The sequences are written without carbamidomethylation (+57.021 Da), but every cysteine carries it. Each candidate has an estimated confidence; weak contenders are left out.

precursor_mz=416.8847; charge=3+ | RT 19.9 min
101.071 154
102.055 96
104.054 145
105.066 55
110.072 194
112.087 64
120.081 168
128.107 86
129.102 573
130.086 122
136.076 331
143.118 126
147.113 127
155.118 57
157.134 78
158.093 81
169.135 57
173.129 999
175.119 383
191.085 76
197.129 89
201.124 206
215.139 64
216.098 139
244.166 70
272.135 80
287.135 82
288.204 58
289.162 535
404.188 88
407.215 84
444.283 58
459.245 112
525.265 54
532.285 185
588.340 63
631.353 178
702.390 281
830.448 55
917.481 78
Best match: SLMSQAVKDNR (0.99)
Modified residues: none; Elemental formula: C50H89N17O18S; Theoretical neutral mass: 1247.6292 Da; Explained intensity: 60%; Cleavages seen: 9 of 10; Species: Homo sapiens
Fragment assignments:
Q immonium: 101.071
M immonium: 104.054
R-NH3 immonium: 112.087
y1-NH3: 158.093
a2: 173.129
y1: 175.119
b2: 201.124
int SQ: 216.098
y2-NH3: 272.135
int SQA: 287.135
y2: 289.162
y3: 404.188
y7-NH3 2+: 407.215
y8 2+: 459.245
y4: 532.285
y5: 631.353
y6: 702.390
y7: 830.448
y8: 917.481

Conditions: The sample was taken from Homo sapiens. The sample: material: ejaculated spermatozoa. Proteolysis was carried out with trypsin. The technique used to fragment the peptides was HCD.